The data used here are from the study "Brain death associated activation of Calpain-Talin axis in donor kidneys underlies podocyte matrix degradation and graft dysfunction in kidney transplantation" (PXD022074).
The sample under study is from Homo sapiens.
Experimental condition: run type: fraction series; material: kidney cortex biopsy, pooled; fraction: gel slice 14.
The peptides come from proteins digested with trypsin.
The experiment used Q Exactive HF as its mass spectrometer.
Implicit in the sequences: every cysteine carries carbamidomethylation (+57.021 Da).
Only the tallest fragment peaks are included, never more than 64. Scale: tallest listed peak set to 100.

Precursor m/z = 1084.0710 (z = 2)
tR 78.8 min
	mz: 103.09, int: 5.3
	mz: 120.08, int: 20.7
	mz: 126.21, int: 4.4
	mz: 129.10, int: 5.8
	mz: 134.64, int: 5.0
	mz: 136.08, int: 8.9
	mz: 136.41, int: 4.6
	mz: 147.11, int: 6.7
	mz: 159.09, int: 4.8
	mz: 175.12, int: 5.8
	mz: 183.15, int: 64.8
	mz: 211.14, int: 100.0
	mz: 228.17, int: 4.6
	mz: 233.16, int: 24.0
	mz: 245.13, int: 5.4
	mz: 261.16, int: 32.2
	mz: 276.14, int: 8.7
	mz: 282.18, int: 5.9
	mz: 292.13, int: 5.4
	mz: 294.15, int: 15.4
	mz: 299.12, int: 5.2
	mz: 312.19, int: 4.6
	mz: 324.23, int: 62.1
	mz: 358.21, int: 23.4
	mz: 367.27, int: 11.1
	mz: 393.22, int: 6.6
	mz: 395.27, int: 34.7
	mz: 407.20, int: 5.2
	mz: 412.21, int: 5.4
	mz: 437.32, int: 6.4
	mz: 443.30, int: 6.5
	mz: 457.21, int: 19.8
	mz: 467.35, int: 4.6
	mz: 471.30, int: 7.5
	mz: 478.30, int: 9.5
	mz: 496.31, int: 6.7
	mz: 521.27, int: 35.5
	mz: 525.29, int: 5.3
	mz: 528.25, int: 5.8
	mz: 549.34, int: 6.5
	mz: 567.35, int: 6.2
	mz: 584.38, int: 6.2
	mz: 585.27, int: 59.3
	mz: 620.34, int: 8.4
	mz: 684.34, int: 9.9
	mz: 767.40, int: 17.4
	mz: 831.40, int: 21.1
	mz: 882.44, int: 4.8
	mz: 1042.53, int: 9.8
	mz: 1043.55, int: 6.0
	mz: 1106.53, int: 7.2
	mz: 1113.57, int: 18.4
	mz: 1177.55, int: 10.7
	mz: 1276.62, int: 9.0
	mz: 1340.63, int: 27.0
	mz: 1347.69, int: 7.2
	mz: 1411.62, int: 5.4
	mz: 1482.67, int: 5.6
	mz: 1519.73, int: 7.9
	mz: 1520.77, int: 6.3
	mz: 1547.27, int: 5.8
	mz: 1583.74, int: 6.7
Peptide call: LFPLLATAYAFQFVGAYM(+15.99)K
Confidence in the match: 0.99
Molecular formula: C107H155N21O25S; Calculated mass: 2166.1224 Da; Precursor mass error: +2.3 ppm; Intensity explained: 61%; Source protein: Peroxisomal acyl-coenzyme A oxidase 1 (ACOX1, Q15067); Residues the ladder does not order: L1-F2, A6-A8, F11-Q12
Peak assignments: imm. F at 120.08 | y1-H2O at 129.10 | imm. Y at 136.08 | y1 at 147.11 | a2 at 233.16 | b2 at 261.16 | y2-H2O at 276.14 | int. GAY at 292.13 | y2 at 294.15 | int. PLL at 324.23 | b3 at 358.21 | y3-CH4SO at 393.22 | int. PLLA at 395.27 | a4 at 443.30 | y3 at 457.21 | b4 at 471.30 | int. PLLAT at 496.31 | y5-CH4SO at 521.27 | y4 at 528.25 | int. PLLATA at 567.35 | b5 at 584.38 | y5 at 585.27 | y6 at 684.34 | y7-CH4SO at 767.40 | y7 at 831.40 | y9-CH4SO at 1042.53 | y9 at 1106.53 | y10-CH4SO at 1113.57 | y10 at 1177.55 | y11 at 1340.63 | y14 at 1583.74